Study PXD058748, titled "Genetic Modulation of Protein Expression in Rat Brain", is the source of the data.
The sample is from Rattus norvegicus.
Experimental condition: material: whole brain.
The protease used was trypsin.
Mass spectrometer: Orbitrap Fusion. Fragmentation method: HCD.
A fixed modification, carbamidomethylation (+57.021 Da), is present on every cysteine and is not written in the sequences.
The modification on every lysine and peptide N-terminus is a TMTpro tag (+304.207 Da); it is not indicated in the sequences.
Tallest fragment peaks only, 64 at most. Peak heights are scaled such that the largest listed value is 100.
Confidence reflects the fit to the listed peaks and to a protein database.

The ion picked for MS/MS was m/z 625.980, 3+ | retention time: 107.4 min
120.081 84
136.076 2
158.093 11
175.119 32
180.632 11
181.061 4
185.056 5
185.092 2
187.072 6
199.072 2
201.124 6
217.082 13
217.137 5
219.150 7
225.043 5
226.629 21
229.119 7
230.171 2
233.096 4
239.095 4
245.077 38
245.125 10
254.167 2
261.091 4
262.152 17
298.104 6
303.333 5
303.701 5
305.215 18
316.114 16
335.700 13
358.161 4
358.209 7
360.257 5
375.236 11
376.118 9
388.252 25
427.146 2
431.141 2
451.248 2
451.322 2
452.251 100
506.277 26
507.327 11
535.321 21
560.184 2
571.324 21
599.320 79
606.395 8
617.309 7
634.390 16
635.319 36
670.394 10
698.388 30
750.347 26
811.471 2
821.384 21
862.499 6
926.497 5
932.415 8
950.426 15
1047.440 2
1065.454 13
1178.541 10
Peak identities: 175.119: y1 +R, 262.152: y2 +S, 375.236: y3 +L, 506.277: y4 +M, 635.319: y5 +E, 750.347: y6 +D, 821.384: y7 +A, 950.426: y8 +E, 1065.454: y9 +D, 1178.541: y10 +L, 452.251: b1 +M(ox), 599.320: b2 +F, 698.388: b3 +V, 811.471: b4 +L, 926.497: b5 +D, 158.093: y1-NH3, 245.125: y2-NH3, 358.209: y3-NH3, 617.309: y5-H2O, 932.415: y8-H2O, 1047.440: y9-H2O, 535.321: b2-CH4SO, 634.390: b3-CH4SO, 862.499: b5-CH4SO, 571.324: a2, 670.394: a3, 187.072: int AD, 201.124: int LS, 217.082: int DE-CO, 229.119: int LD, 233.096: int EM-CO, 245.077: int DE, 261.091: int EM, 298.104: int DEA-H2O, 316.114: int DEA, 358.161: int LDE, 376.118: int DEM, 431.141: int DEAD, 120.081: imm. F, 305.215: tag ion
Best match: M(ox)FVLDEADEMLSR
ID confidence: 99%
Next best: none in contention
PTMs: oxidation on M1 | Calculated monoisotopic mass: 1874.9079 Da | Bonds covered: 12 of 12 | Precursor neutral mass: 1874.918 Da